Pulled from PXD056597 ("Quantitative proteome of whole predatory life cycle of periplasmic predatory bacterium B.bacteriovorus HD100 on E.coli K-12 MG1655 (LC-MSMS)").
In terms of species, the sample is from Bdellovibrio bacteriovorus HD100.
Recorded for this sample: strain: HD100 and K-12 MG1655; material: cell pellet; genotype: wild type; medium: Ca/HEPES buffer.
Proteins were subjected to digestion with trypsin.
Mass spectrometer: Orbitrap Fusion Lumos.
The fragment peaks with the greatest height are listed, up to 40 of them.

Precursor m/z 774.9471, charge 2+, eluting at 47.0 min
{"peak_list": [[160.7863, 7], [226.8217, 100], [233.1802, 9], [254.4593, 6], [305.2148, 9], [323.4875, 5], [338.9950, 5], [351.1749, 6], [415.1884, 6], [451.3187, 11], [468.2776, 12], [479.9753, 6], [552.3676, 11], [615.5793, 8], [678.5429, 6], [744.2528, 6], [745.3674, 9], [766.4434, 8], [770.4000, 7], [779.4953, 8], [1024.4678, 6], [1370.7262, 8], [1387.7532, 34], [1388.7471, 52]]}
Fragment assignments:
ion	m/z
y(1)	451.3187
y(2)	552.3676
y(4)	779.4953
b(1)	468.2776
b(4)	770.4000
whole tag	305.2148
Shortlist:
- (tmtpro)-YQSSLNTK(tmtpro) (98%)
Molecular formula: C56[13C]14H115N13[15N]4O21
Mass error: -0.5 ppm
Matched intensity: 17%
Backbone bonds with an ion: 4 of 7
Species: Bdellovibrio bacteriovorus